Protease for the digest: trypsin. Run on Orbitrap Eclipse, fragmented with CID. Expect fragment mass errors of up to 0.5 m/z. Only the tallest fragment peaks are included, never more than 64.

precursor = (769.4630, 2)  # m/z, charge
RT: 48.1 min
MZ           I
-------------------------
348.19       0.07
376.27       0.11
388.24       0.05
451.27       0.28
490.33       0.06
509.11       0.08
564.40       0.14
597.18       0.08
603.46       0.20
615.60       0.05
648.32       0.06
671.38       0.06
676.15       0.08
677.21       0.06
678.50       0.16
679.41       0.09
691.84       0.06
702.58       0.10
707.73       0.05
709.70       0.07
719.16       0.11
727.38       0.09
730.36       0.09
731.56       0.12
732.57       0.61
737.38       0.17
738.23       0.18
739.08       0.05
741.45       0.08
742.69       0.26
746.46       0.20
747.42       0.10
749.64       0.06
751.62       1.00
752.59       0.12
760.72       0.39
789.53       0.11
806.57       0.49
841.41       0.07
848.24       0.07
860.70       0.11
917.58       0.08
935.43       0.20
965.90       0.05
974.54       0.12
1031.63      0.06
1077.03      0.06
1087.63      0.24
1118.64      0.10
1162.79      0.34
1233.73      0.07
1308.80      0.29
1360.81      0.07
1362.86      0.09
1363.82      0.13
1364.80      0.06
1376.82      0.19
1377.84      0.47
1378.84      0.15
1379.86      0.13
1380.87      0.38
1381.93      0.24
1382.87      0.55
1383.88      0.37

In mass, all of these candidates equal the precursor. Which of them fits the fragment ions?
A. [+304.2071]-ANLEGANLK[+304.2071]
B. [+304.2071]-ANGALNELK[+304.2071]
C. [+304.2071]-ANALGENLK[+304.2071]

Candidate A. How many b and y ions does each candidate match? 15 for A, 8 for B and 10 for C.

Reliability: confident
Annotation:
* 732.57 = b4
* 806.57 = y5
* 760.72 = p-H2O²⁺
* 1162.79 = y8
* 451.27 = y1
* 1087.63 = b8
* 603.46 = b3
* 678.50 = y3
* 564.40 = y2
* 974.54 = b7
* 731.56 = y4-H2O
* 376.27 = b1
* 789.53 = b5
* 679.41 = y3 M+1
* 917.58 = y6-H2O
* 348.19 = a1
* 1031.63 = y7-NH3
* 490.33 = b2
* 749.64 = y4